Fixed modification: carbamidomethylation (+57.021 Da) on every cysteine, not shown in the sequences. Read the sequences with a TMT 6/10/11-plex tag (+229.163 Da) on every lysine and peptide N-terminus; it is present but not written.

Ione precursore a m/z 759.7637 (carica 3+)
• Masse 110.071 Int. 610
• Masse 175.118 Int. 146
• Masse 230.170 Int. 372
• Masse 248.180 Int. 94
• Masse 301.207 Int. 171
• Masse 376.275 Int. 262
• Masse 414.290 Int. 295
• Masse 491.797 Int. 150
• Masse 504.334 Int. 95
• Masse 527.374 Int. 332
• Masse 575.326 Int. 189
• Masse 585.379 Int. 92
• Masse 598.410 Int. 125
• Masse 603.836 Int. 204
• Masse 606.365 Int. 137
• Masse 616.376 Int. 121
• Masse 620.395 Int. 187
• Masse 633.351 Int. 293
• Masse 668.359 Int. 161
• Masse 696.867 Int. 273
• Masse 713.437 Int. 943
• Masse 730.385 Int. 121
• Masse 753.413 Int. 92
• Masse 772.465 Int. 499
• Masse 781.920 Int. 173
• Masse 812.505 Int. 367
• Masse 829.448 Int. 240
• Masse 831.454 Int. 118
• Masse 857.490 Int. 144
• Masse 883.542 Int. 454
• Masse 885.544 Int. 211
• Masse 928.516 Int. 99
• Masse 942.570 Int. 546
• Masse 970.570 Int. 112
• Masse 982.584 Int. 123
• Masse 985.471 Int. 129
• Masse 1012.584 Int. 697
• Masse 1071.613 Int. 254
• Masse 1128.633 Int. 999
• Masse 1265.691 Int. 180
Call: ALLADVAEHGEGLGVLSAAVR
Estimated confidence: 0.99
Mods: only the fixed ones
Chemical formula: C97[13C]4H170N27[15N]O31
Theoretical neutral mass: 2276.2691 Da
Mass error: +0.1 ppm
Intensity explained: 82%
Bond coverage: 16 of 20
Protein: Protein amnionless (AMN, A0ABI7X4K0)
Residues: 417-437
Species: Felis catus
Order not fixed by the main ion series: L16-V20
Assigned peaks: 110.071 is imm(H) | 175.118 is y1 | 230.170 is intact tag | 301.207 is b1 | 414.290 is b2 | 527.374 is b3 | 575.326 is b9^2 | 598.410 is b4 | 603.836 is b10^2 | 616.376 is y6 | 633.351 is y13^2 | 668.359 is b11^2 | 696.867 is b12^2 | 713.437 is b5 | 753.413 is b13^2 | 772.465 is y8 | 781.920 is b14^2 | 812.505 is b6 | 831.454 is b15^2 | 883.542 is b7 | 885.544 is y9 | 942.570 is y10 | 1012.584 is b8 | 1071.613 is y11 | 1128.633 is y12 | 1265.691 is y13

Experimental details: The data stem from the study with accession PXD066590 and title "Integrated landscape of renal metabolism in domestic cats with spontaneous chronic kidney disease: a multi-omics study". The sample comes from Felis catus. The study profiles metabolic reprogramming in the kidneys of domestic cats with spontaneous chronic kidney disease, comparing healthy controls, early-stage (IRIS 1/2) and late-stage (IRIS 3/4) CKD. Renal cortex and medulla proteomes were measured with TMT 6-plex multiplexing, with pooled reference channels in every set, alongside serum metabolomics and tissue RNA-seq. Sample details: material: kidney cortex. For digestion, trypsin was used. What were the spectra measured on? Orbitrap Fusion Lumos.